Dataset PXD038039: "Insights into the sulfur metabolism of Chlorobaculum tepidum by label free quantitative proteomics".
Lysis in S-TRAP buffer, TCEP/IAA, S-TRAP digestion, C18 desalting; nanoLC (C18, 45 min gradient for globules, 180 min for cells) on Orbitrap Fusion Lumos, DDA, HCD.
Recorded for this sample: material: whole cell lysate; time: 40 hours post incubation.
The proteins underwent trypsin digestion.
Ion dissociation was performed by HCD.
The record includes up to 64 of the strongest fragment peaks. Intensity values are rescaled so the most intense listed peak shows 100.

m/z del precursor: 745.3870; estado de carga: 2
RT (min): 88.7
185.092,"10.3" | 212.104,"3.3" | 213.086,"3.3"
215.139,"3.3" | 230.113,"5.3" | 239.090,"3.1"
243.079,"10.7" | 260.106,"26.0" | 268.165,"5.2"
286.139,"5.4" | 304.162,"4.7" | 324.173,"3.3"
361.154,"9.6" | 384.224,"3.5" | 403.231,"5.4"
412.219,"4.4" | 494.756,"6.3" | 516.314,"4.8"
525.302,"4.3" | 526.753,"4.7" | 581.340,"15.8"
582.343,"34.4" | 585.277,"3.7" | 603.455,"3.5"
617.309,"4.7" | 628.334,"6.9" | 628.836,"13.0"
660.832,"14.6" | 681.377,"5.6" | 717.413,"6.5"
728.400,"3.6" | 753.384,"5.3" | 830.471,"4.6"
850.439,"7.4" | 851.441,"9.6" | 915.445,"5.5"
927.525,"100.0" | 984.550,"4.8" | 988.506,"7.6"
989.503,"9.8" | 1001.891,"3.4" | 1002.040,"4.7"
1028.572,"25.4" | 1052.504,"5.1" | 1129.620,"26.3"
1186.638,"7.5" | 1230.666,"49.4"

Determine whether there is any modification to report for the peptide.
No.

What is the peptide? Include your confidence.
MQTTTPSNIIVER (confident, 99%)

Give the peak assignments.
185.092 (internal-PS); 212.104 (internal-QT-18); 230.113 (internal-QT); 243.079 (b_2-17); 260.106 (b_2); 286.139 (internal-TPS); 304.162 (y_2); 361.154 (b_3); 403.231 (y_3); 412.219 (internal-PSNI); 516.314 (y_4); 525.302 (internal-PSNII); 830.471 (y_7); 927.525 (y_8); 1028.572 (y_9); 1129.620 (y_10); 1230.666 (y_11)